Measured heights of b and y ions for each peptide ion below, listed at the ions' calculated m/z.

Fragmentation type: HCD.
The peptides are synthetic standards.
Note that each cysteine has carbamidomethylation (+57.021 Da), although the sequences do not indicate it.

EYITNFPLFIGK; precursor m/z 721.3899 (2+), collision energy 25
1036.583: 100.0 (y9); 674.424: 69.9 (y6); 293.113: 60.7 (b2); 935.535: 44.9 (y8); 204.134: 44.6 (y2); 821.492: 44.2 (y7); 1149.667: 33.8 (y10); 317.218: 16.6 (y3); 464.287: 12.6 (y4); 406.197: 11.1 (b3)
575.337: 7.9 (y10^2); 768.356: 5.8 (b6); 507.245: 4.8 (b4); 518.795: 4.3 (y9^2); 1125.562: 4.0 (b9); 1238.646: 3.9 (b10); 577.371: 3.5 (y5); 147.113: 2.7 (y1); 656.869: 1.5 (y11^2); 621.288: 1.2 (b5)

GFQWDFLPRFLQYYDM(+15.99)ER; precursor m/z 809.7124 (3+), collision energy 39
175.119: 100.0 (y1); 205.097: 66.8 (b2); 333.156: 25.9 (b3); 451.197: 24.4 (y3); 304.162: 19.4 (y2); 767.361: 14.5 (y11^2); 897.438: 9.9 (y13^2); 729.287: 7.9 (y5); 566.224: 7.3 (y4); 892.351: 6.8 (y6)
954.951: 6.1 (y14^2); 823.903: 5.7 (y12^2); 519.235: 5.1 (b4); 718.835: 3.7 (y10^2); 1047.991: 3.5 (y15^2); 1280.562: 2.7 (y9); 1020.409: 2.3 (y7); 1646.800: 2.2 (y12); 634.262: 1.7 (b5); 781.330: 1.5 (b6)
1133.493: 1.2 (y8); 1436.663: 0.9 (y10)

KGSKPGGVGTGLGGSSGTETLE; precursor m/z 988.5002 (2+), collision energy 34
401.251: 100.0 (b4); 807.908: 40.9 (b19^2); 261.145: 40.0 (y2); 858.432: 39.9 (b20^2); 711.415: 37.6 (b8); 1039.589: 29.2 (b12); 743.386: 23.5 (b18^2); 148.060: 20.0 (y1); 273.156: 19.8 (b3); 914.974: 16.9 (b21^2)
869.484: 15.0 (b10); 768.436: 13.2 (b9); 612.346: 12.5 (b7); 362.192: 12.1 (y3); 1096.611: 11.9 (b13); 692.863: 11.2 (b17^2); 1240.664: 10.8 (b15); 926.505: 10.6 (b11); 664.352: 9.9 (b16^2); 1153.632: 9.4 (b14)
186.124: 8.9 (b2); 620.836: 8.3 (b15^2); 555.325: 7.8 (b6); 1327.696: 6.2 (b16); 577.320: 5.0 (b14^2); 491.235: 4.7 (y4); 498.303: 3.6 (b5); 1384.718: 3.5 (b17); 736.336: 3.2 (y7); 592.282: 2.5 (y5)
520.298: 2.2 (b12^2); 823.368: 2.0 (y8); 649.304: 1.9 (y6); 937.411: 1.9 (y10); 463.756: 1.7 (b11^2); 548.809: 1.7 (b13^2); 924.453: 1.5 (y21^2); 1265.586: 1.4 (y14)

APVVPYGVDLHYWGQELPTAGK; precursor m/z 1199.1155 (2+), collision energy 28
1016.002: 100.0 (y18^2); 473.272: 83.8 (y5); 268.166: 81.7 (b3); 367.234: 66.4 (b4); 1065.536: 25.5 (y19^2); 1086.558: 17.5 (y10); 900.479: 16.2 (y9); 169.097: 13.0 (b2); 586.356: 12.9 (y6); 1249.621: 12.9 (y11)
1499.764: 12.3 (y13); 275.171: 12.0 (y3); 1386.680: 10.9 (y12); 1148.610: 10.3 (b11); 1497.753: 9.9 (b13); 1311.673: 9.0 (b12); 1614.791: 8.8 (y14); 1924.959: 8.1 (b17); 898.467: 7.6 (b9); 962.983: 6.7 (b17^2)
147.113: 5.6 (y1); 715.398: 4.7 (y7); 376.219: 4.6 (y4); 885.944: 4.6 (y16^2); 783.440: 4.4 (b8); 204.134: 4.1 (y2)

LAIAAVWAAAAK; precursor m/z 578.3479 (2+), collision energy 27
858.483: 100.0 (y9); 787.446: 82.2 (y8); 185.128: 70.7 (b2); 617.341: 52.2 (y6); 716.409: 45.3 (y7); 971.567: 40.9 (y10); 298.213: 34.0 (b3); 486.287: 16.2 (y10^2); 369.250: 15.1 (b4); 431.261: 13.6 (y5)
1042.604: 13.0 (y11); 440.287: 10.5 (b5); 360.224: 9.4 (y4); 289.187: 7.1 (y3); 539.355: 5.7 (b6); 218.150: 4.6 (y2); 147.113: 2.7 (y1); 725.434: 1.7 (b7); 796.472: 1.5 (b8); 394.227: 1.4 (y8^2)
867.509: 1.2 (b9); 429.745: 1.1 (y9^2); 938.546: 0.9 (b10); 358.708: 0.9 (y7^2); 521.806: 0.7 (y11^2); 309.174: 0.5 (y6^2)

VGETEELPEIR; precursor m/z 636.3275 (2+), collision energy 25
514.298: 100.0 (y4); 756.425: 46.7 (y6); 986.515: 37.7 (y8); 627.382: 35.2 (y5); 885.468: 34.4 (y7); 286.140: 20.3 (b3); 758.357: 18.8 (b7); 1172.579: 15.2 (y10); 157.097: 14.5 (b2); 387.187: 11.0 (b4)
288.203: 10.1 (y2); 645.273: 9.9 (b6); 516.230: 9.2 (b5); 493.761: 7.2 (y8^2); 175.119: 5.9 (y1); 558.283: 4.6 (y9^2); 586.793: 3.7 (y10^2); 1115.558: 3.4 (y9); 417.246: 3.0 (y3); 1097.536: 2.2 (b10)
984.452: 1.9 (b9); 855.409: 0.7 (b8); 443.237: 0.4 (y7^2); 314.195: 0.3 (y5^2)

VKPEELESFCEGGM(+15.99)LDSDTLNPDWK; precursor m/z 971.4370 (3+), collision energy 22
545.272: 100.0 (y4); 1190.532: 37.3 (y10); 659.315: 32.4 (y5); 1184.520: 28.6 (b21^2); 1075.505: 26.6 (y9); 919.403: 23.1 (b16^2); 333.192: 22.5 (y2); 805.347: 21.0 (b14^2); 228.171: 19.7 (b2); 1303.616: 18.3 (y11)
1343.070: 14.1 (y23^2); 988.473: 14.0 (y8); 873.446: 12.3 (y7); 927.388: 11.9 (y16^2); 825.435: 11.8 (b7); 861.889: 11.0 (b15^2); 1059.536: 10.7 (b9); 1020.432: 10.6 (b18^2); 772.399: 9.4 (y6); 731.830: 8.9 (b13^2)
1070.956: 7.4 (b19^2); 1127.498: 7.2 (b20^2); 1348.609: 6.9 (b11); 782.851: 6.9 (y14^2); 1219.566: 6.5 (b10); 696.393: 6.2 (b6); 725.830: 6.2 (y12^2); 1044.438: 5.6 (y18^2); 147.113: 5.3 (y1); 1290.559: 5.0 (b23^2)
1000.922: 4.9 (y17^2); 912.467: 4.8 (b8); 754.340: 4.8 (y13^2); 1564.695: 4.3 (y14); 703.319: 4.0 (b12^2); 652.312: 3.9 (y11^2); 448.219: 3.8 (y3); 1462.652: 3.8 (b13); 1405.630: 3.7 (b12); 847.372: 3.7 (y15^2)
583.309: 3.1 (b5); 674.808: 2.8 (b11^2)

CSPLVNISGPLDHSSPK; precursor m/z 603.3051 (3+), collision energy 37
1024.506: 100.0 (y10); 937.474: 60.6 (y9); 555.289: 58.1 (y5); 880.452: 48.8 (y8); 244.166: 48.3 (y2); 1025.508: 45.8 (b10); 248.070: 44.5 (b2); 670.315: 38.4 (y6); 147.113: 34.9 (y1); 458.207: 29.2 (b4)
671.318: 28.8 (b6); 440.730: 22.0 (y8^2); 557.275: 21.3 (b5); 1251.633: 20.9 (y12); 331.198: 19.8 (y3); 783.400: 19.5 (y7); 418.230: 17.4 (y4); 1137.590: 16.9 (y11); 512.757: 16.7 (y10^2); 469.241: 16.3 (y9^2)
345.123: 10.4 (b3); 626.320: 9.0 (y12^2); 1138.593: 8.8 (b11); 1350.701: 6.8 (y13); 784.402: 5.7 (b7); 675.854: 4.4 (y13^2); 569.299: 4.0 (y11^2); 780.923: 3.5 (y15^2)

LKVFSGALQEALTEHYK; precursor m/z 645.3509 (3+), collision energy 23
846.933: 100.0 (y15^2); 797.399: 47.9 (y14^2); 242.186: 45.5 (b2); 677.325: 21.7 (y5); 861.446: 19.9 (y7); 723.865: 16.9 (y13^2); 790.409: 16.4 (y6); 341.255: 13.0 (b3); 147.113: 12.9 (y1); 990.489: 12.9 (y8)
616.320: 11.6 (y10^2); 537.303: 9.1 (b10^2); 910.981: 8.5 (y16^2); 572.822: 7.7 (b11^2); 816.498: 7.6 (b8); 703.414: 7.6 (b7); 894.470: 6.3 (b16^2); 431.227: 6.1 (y7^2); 576.278: 5.9 (y4); 680.349: 5.6 (y12^2)
310.176: 5.5 (y2); 812.938: 4.8 (b15^2); 559.777: 4.5 (y9^2); 447.235: 4.1 (y3); 944.556: 4.0 (b9); 1118.548: 3.9 (y9); 472.782: 3.7 (b9^2); 488.323: 3.7 (b4); 1144.636: 3.2 (b11); 495.748: 2.7 (y8^2)
1231.632: 1.9 (y10)